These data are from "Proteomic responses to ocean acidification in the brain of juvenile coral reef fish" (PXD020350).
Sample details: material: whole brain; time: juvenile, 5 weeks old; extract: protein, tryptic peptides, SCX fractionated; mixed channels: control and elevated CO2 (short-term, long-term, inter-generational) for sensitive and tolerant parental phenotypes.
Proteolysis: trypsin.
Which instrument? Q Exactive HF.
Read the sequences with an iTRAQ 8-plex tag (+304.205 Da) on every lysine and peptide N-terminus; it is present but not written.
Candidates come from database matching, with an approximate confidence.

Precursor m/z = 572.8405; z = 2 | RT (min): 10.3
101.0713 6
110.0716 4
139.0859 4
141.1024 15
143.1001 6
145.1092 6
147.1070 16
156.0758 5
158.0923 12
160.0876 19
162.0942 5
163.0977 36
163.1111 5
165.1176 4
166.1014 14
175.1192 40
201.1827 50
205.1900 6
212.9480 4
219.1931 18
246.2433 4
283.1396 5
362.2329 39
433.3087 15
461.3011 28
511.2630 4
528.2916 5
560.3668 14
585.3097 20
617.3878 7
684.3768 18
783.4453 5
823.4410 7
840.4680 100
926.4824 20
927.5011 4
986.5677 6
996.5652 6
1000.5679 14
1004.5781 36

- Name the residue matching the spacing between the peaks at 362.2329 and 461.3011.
  Gap: 99.0682 | Match: valine (V) | Residue mass: 99.0684

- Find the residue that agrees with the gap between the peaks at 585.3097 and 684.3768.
  Here the gap is 99.0671, a match for valine (V) with its residue mass of 99.0684.

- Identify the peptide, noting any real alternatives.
    GVVGPQGAR: 0.99

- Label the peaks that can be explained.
  175.1192 y1, 362.2329 b1, 461.3011 b2, 585.3097 y6, 684.3768 y7, 433.3087 a2, 560.3668 b3, 158.0923 y1-NH3, 617.3878 b4, 101.0713 immonium Q, 528.2916 y5, 283.1396 GPQ internal, 783.4453 y8, 511.2630 y5-NH3